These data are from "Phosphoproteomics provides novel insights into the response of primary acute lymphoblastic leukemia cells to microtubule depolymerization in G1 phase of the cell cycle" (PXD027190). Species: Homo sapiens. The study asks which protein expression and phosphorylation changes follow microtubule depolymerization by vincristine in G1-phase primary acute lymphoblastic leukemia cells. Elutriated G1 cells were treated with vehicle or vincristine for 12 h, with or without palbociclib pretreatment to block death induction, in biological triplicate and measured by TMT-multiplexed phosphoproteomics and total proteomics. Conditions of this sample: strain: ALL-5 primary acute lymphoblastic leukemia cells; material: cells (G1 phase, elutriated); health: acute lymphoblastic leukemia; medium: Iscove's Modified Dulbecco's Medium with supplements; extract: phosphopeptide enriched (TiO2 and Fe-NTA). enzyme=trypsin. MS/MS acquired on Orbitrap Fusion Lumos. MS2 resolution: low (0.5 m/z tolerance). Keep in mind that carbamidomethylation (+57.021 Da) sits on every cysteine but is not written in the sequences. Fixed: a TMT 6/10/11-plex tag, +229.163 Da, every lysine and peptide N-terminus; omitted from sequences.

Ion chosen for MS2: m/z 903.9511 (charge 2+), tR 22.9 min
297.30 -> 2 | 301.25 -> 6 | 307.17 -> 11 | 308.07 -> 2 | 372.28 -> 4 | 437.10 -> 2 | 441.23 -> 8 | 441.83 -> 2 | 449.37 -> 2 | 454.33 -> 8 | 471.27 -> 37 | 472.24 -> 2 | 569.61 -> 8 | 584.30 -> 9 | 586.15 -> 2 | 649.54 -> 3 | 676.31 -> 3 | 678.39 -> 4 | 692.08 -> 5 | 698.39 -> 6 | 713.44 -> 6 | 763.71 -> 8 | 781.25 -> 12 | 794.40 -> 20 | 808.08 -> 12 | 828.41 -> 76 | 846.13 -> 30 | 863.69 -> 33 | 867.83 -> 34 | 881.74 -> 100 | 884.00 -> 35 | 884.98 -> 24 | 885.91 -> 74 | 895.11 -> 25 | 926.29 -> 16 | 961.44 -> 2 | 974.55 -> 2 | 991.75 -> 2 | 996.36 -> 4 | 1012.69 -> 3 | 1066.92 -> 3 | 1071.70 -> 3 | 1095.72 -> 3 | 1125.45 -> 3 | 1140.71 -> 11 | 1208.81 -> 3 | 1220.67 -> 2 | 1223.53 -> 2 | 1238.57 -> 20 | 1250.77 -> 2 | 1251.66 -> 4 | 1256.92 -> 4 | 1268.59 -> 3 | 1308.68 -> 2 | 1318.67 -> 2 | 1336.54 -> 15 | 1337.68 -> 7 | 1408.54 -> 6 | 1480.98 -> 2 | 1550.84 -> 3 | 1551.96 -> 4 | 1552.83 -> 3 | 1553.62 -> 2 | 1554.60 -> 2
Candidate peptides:
1. AAS[+79.9663]QGSDSPLLPAQR (highly likely, 85%)
2. AASQGSDS[+79.9663]PLLPAQR (less likely, 10%)
Elemental formula: C70[13C]4H125N21[15N]O28P; Calculated mass: 1805.8876 Da; Explained intensity: 39%; Bond coverage: 8 of 14; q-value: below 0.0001; Protein match: SH3 and PX domain-containing protein 2A (SH3PXD2A, Q5TCZ1); Order taken from the database: G5-D7, P9-L10, P12-R15
Assigned peaks (first sequence): [(301.25, "b1"), (372.28, "b2"), (441.23, "b3-H3PO4"), (454.33, "y4-NH3"), (471.27, "y4"), (472.24, "y4 iso1"), (584.30, "y5"), (713.44, "b6-H3PO4"), (794.40, "y7"), (828.41, "b7-H3PO4"), (895.11, "parent-H2O^2"), (926.29, "b7"), (996.36, "b8-NH3"), (1125.45, "b10-H3PO4"), (1140.71, "y11"), (1223.53, "b10"), (1238.57, "b11-H3PO4"), (1251.66, "y12-NH3"), (1268.59, "y12"), (1308.68, "a11"), (1318.67, "b11-H2O"), (1336.54, "b11"), (1337.68, "y13-H3PO4"), (1408.54, "y14-H3PO4")]